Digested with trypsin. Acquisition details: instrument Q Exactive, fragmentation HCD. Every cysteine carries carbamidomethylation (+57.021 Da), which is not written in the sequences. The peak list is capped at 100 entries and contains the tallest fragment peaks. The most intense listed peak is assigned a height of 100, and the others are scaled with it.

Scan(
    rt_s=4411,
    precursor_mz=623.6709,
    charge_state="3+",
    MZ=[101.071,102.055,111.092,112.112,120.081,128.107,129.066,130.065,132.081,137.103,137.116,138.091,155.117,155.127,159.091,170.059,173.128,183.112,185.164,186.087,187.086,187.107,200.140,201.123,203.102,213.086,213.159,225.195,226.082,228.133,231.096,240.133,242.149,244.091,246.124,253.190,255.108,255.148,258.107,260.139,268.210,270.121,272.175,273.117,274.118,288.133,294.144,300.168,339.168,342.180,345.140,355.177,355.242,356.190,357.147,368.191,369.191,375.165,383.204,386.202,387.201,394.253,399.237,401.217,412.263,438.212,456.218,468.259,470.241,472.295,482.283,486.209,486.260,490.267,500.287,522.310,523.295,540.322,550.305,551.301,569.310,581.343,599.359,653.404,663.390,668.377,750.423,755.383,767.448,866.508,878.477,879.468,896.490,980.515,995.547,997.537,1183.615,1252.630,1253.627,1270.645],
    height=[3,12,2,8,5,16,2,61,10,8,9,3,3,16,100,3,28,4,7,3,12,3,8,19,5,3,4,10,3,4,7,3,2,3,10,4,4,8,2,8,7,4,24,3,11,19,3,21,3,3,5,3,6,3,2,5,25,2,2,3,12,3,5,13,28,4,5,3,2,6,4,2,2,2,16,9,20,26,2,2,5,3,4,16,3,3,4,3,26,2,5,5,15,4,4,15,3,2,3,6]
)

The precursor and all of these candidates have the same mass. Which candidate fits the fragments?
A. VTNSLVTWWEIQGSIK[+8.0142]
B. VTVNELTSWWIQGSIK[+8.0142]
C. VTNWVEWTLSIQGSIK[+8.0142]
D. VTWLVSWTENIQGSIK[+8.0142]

D, VTWLVSWTENIQGSIK[+8.0142].

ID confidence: almost certain, 99%
Fragment assignments:
- 101.071: imm(Q)
- 102.055: imm(E)
- 137.116: y1-H2O
- 155.127: y1
- 159.091: imm(W)
- 173.128: a2
- 183.112: b2-H2O
- 185.164: internal-LV-CO
- 186.087: internal-QG
- 187.107: internal-VS
- 200.140: internal-NI-CO
- 201.123: b2
- 203.102: internal-TE-CO
- 213.086: internal-TE-H2O
- 213.159: internal-LV
- 226.082: internal-EN-H2O
- 228.133: internal-NI
- 231.096: internal-TE
- 242.149: internal-IQ
- 244.091: internal-EN
- 246.124: internal-SW-CO
- 255.108: internal-QGS-H2O
- 260.139: internal-TW-CO
- 268.210: y2
- 270.121: internal-TW-H2O
- 272.175: internal-WL-CO
- 273.117: internal-QGS
- 274.118: internal-SW
- 288.133: internal-TW
- 300.168: internal-WL
- 345.140: internal-TEN
- 355.242: y3
- 356.190: internal-NIQ
- 369.191: b3-H2O
- 375.165: internal-SWT
- 383.204: internal-TWL-H2O
- 386.202: internal-IQGS
- 387.201: b3
- 394.253: y4-H2O
- 399.237: internal-WLV
- 401.217: internal-TWL
- 412.263: y4
- 490.267: y9-H2O²⁺
- 500.287: b4
- 522.310: y5-H2O
- 523.295: y5-NH3
- 540.322: y5
- 581.343: b5-H2O
- 599.359: b5
- 653.404: y6
- 668.377: b6-H2O
- 750.423: y7-NH3
- 767.448: y7
- 878.477: y8-H2O
- 879.468: y8-NH3
- 896.490: y8
- 980.515: y9-NH3
- 997.537: y9
- 1183.615: y10
- 1252.630: y11-H2O
- 1253.627: y11-NH3
- 1270.645: y11